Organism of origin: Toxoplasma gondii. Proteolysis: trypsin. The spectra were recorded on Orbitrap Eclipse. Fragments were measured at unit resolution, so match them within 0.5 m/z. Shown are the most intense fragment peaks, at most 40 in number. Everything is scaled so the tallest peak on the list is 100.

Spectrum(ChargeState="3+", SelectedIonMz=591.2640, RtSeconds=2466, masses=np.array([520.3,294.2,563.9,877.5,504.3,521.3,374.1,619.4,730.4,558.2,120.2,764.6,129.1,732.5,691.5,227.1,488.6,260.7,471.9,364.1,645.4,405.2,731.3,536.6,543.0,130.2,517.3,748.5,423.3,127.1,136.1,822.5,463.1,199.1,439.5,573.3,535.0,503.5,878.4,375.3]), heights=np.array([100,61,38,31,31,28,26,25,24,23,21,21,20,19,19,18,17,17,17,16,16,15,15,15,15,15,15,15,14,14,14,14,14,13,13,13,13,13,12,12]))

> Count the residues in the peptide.
The peptide has 14 residues.

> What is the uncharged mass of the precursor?
That works out to 1770.770 Da: (m/z − 1.00728) × 3.

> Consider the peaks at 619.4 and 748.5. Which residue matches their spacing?
The spacing of 129.1 matches glutamate (E), whose residue mass is 129.0.

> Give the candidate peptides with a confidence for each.
* EDM[Oxidation]EKVM[Oxidation]EEVPEFK	0.99

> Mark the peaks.
y(2) +FK = 294.2, y(3) +E = 423.3, y(4) +P = 520.3, y(4)++ = 260.7, y(5) +V = 619.4, y(6) +E = 748.5, y(7) +E = 877.5, y(12)++ = 764.6, y(1)-H2O = 129.1, y(3)-H2O = 405.2, b(2)-H2O = 227.1, b(3)-H2O = 374.1, a(3) = 364.1, y(7)++ or b(7)-H2O++ = 439.5, b(6)-H2O or y(6)-H2O = 730.4, imm F = 120.2, y(4) 13C = 521.3, y(7) 13C = 878.4

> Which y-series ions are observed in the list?
y2, y3, y4, y5, y6, y7 and y12.

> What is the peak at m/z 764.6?
The peak at m/z 764.6 belongs to y(12)++, i.e. the last 12 residues (MEKVMEEVPEFK), charge 2+.

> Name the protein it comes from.
Peptidase M16, alpha subunit, putative (TGME49_202680, S8GED8), residues 79 to 92.